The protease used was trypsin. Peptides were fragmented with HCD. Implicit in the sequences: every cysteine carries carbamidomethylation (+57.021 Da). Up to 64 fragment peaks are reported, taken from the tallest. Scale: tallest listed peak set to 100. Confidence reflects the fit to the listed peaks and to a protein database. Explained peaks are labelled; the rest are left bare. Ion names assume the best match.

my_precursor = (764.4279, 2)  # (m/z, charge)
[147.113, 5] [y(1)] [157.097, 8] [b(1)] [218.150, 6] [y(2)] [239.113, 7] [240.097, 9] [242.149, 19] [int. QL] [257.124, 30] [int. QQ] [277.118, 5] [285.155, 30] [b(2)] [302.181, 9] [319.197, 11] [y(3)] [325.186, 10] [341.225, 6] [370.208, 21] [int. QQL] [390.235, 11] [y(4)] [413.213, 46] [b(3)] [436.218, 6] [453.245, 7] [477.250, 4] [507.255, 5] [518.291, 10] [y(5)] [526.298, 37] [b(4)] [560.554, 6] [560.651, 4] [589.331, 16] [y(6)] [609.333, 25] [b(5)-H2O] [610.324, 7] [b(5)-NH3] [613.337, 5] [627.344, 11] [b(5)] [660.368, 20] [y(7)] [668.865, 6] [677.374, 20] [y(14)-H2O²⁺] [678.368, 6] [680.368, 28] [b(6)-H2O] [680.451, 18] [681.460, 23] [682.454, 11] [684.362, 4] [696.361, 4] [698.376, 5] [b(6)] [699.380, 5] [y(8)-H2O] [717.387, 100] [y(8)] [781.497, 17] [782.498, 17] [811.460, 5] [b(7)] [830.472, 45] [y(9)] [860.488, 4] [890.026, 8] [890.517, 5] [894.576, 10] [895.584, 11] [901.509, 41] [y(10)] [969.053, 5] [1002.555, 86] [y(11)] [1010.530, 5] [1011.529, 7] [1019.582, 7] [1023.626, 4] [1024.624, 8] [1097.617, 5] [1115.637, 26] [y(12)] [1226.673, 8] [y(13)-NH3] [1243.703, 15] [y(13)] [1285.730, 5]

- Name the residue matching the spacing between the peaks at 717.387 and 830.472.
  Peak-to-peak difference 113.085; matches leucine or isoleucine (L/I), residue mass 113.084.

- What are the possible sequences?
  1) [Carbamyl]-IQQLTALGAAQATAK, probability 99%

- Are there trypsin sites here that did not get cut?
  None were missed.

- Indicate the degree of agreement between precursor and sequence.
  The computed m/z is 764.4281; the error is therefore -0.3 ppm.